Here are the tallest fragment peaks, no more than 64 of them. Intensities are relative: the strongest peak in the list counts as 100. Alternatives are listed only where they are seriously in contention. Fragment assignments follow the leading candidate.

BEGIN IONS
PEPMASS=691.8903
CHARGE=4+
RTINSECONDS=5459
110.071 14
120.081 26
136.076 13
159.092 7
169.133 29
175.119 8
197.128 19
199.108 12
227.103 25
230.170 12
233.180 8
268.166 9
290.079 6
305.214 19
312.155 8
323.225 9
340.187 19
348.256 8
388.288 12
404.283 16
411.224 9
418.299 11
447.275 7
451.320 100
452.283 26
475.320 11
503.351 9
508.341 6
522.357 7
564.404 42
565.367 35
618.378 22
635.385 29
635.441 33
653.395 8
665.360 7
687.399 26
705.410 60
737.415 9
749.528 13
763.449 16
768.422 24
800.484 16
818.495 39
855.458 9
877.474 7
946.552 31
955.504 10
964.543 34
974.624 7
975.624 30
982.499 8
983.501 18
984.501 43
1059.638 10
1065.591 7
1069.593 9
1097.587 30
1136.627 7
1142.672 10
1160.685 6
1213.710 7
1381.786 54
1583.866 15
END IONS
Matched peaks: 451.32 (y1); 653.40 (y2); 768.42 (y3); 964.54 (y5); 1065.59 (y6); 1136.63 (y7); 404.28 (b1); 503.35 (b2); 618.38 (b3); 705.41 (b4); 818.50 (b5); 946.55 (b6); 1059.64 (b7); 1160.69 (b8); 635.39 (y2-18); 800.48 (b5-18); 1142.67 (b8-18); 1213.71 (b9-18); 268.17 (int. PVA); 312.16 (int. PVD); 159.09 (W immonium); 305.21 (cleaved tag)
Peptide candidates:
- (tmtpro)-VVDSLQLTASNPVATPVDW(ox)K(tmtpro) - 90%
Modifications: a TMTpro tag on the N-terminus, oxidation on W19 and a TMTpro tag on K20 | Molecular formula: C112[13C]14H204N26[15N]4O38 | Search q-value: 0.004 | Species: Rattus norvegicus

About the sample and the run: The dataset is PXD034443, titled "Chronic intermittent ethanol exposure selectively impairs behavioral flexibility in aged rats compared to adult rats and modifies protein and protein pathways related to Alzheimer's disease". Species sampled: Rattus norvegicus. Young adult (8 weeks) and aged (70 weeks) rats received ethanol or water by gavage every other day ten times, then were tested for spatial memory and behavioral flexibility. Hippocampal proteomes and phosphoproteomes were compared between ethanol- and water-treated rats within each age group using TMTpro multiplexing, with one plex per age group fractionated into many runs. Conditions of this sample: material: hippocampus; time: aged (70 weeks old at start); tmt mix: ethanol gavage and water gavage rats; fraction: 8. Proteolysis was carried out with trypsin. Measurements were performed with Q Exactive HF as the instrument.